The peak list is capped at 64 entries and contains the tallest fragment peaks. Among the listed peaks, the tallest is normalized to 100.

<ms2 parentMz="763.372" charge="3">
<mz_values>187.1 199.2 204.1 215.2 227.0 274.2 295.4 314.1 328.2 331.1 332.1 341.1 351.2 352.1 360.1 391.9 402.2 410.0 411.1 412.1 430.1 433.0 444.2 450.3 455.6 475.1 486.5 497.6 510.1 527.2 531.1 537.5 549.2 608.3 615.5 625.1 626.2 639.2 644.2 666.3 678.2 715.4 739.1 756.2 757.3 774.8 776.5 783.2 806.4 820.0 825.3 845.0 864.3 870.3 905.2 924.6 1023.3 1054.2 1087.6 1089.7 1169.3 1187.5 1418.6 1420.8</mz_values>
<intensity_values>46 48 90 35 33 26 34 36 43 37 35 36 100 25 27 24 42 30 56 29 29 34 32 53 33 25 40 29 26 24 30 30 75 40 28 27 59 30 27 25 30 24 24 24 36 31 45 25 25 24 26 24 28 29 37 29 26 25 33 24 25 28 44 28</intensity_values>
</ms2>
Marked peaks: 204.1 -> y2, 351.2 -> y3, 450.3 -> y4, 549.2 -> y5, 825.3 -> y7, 1087.6 -> y9, 666.3 -> y11++, 1418.6 -> y12, 331.1 -> b4, 430.1 -> b5, 531.1 -> b6, 644.2 -> b7, 352.1 -> y3 iso1
Rank 1: GSADVTIIISDEDFM(+15.99)EVVFGK
Posterior probability: 0.99
Elemental formula: C101H158N22O36S; Calculated mass: 2287.0930 Da; Backbone bonds with an ion: 12 of 20; Neutral mass: 2287.094 Da

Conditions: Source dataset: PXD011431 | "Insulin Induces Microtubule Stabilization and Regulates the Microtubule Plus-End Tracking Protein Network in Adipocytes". Species in the dataset: Rattus norvegicus and Mus musculus. The fragment scans are low resolution (about ±0.5 m/z).